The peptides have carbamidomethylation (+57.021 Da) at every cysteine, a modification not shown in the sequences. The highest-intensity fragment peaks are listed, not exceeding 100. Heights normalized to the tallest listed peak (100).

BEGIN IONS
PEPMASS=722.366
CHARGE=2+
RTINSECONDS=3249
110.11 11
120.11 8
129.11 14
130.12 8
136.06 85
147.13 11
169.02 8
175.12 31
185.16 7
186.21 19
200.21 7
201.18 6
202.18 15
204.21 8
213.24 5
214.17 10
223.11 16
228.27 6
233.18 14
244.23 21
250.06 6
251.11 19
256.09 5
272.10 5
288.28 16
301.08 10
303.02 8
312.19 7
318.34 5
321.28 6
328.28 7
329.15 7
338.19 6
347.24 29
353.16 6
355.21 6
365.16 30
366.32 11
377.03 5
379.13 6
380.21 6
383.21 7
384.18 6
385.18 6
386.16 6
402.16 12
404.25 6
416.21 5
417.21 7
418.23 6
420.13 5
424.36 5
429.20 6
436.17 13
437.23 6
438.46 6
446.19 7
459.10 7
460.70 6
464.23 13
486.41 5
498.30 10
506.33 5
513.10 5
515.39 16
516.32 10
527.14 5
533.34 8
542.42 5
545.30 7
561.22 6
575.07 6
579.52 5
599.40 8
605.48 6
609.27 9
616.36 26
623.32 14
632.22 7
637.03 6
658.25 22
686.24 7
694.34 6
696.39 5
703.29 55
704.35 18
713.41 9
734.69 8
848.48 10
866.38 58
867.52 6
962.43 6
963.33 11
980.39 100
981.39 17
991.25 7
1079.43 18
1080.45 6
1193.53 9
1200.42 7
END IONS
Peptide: YSNVNYSTLNLR
Confidence: very high
Calculated monoisotopic mass: 1442.7154 Da | Matched intensity: 50% | Bonds covered: 10 of 11 | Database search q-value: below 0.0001 | Protein match: Putative virion structural protein 26 (SPN3US_0259, G5DF02) | Neutral mass: 1442.717 Da | Order taken from the database: Y1-S2
Annotated peaks:
ion	m/z
y1	175.12
a2	223.11
b2-H2O	233.18
b2	251.11
y2	288.28
b3-H2O	347.24
b3	365.16
b3 M+1	366.32
y3-NH3	385.18
y3	402.16
a4	436.17
b4-H2O	446.19
b4	464.23
y4-NH3	498.30
y4	515.39
b5-NH3	561.22
y5-NH3	599.40
y5	616.36
y6	703.29
y6 M+1	704.35
p-H2O^2	713.41
y7-H2O	848.48
y7	866.38
y7 M+1	867.52
y8-H2O	962.43
y8	980.39
y8 M+1	981.39
y9	1079.43
y9 M+1	1080.45
y10	1193.53

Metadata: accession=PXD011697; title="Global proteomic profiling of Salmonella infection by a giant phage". Biological source: Salmonella phage SPN3US. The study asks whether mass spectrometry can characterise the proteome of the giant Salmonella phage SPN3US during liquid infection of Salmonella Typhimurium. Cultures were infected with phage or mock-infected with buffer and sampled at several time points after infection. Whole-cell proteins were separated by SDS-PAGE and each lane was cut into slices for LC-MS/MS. Sample conditions: material: cells; medium: M9CA medium with glucose. The proteins underwent trypsin digestion. Acquisition instrument: Orbitrap Fusion Lumos. Fragment m/z values are accurate only to about 0.5.